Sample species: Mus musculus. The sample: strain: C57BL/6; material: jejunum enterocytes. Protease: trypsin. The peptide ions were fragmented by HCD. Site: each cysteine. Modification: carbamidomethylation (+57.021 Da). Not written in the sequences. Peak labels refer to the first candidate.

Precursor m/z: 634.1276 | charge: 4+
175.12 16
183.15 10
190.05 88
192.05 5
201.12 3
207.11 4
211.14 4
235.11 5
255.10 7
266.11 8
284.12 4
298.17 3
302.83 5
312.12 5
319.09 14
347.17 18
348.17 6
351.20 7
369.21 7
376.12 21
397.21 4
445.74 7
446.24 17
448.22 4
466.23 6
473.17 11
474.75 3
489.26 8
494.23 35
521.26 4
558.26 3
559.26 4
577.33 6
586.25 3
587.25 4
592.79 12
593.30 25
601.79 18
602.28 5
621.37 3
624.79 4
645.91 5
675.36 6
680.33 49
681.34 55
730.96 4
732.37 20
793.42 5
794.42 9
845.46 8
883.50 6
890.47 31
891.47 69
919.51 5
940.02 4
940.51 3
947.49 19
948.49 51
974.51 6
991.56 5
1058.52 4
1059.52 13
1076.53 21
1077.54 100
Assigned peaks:
ion	m/z
y(1) +R	175.12
y(3) +WQ	489.26
y(5) +SV	675.36
y(6) +G	732.37
y(7) +L	845.46
y(8) +E	974.51
b(13)^2	645.91
b(15)^2 +IG	730.96
b(2)-17	211.14
Best candidate: KVPEKLVVIGAGVIGVELGSVWQR
Probability: 90%
Modifications: none
Calculated monoisotopic mass: 2532.4792 Da
Precursor mass error: +0.8 ppm
Intensity explained: 8%
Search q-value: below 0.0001
From protein: Dihydrolipoyl dehydrogenase, mitochondrial (Dld, O08749)
Location: 211-234
Precursor neutral mass: 2532.481 Da